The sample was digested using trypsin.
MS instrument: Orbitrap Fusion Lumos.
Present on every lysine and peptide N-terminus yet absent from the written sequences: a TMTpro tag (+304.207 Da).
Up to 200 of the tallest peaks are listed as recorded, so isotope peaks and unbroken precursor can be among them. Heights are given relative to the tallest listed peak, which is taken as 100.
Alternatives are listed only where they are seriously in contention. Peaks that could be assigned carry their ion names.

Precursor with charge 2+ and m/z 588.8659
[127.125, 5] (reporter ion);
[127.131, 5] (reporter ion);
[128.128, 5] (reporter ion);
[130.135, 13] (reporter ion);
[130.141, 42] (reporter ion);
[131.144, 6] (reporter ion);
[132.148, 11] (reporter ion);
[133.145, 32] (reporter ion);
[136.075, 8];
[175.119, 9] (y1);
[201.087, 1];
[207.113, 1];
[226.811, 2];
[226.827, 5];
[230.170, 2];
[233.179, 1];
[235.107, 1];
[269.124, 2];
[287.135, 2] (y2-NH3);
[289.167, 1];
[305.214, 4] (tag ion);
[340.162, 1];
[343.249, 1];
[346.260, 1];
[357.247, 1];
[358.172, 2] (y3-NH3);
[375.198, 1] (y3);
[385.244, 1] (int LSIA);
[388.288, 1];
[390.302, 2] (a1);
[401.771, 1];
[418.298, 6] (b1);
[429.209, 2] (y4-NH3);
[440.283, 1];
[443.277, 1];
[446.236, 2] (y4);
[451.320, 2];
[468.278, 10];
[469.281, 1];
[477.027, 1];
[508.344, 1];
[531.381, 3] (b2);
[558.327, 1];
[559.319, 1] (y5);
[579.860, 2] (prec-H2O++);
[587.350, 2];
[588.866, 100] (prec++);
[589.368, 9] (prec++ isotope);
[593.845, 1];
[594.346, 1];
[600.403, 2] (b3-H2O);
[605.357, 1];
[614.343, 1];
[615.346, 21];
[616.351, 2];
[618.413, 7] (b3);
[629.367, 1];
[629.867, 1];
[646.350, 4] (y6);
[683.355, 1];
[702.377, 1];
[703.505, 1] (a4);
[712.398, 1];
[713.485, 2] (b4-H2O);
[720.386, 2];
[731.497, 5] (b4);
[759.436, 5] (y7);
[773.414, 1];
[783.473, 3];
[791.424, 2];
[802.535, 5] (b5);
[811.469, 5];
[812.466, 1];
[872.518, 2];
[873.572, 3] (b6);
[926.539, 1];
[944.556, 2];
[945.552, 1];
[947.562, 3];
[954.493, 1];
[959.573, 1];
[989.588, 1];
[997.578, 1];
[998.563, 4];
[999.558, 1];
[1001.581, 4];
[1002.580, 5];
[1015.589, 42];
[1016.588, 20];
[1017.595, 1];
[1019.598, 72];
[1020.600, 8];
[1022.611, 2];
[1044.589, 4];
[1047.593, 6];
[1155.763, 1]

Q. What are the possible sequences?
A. LLSIAAER (99%)

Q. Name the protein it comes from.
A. Cell division protein FtsZ (ftsZ, Q6MIG9), residues 169 to 176.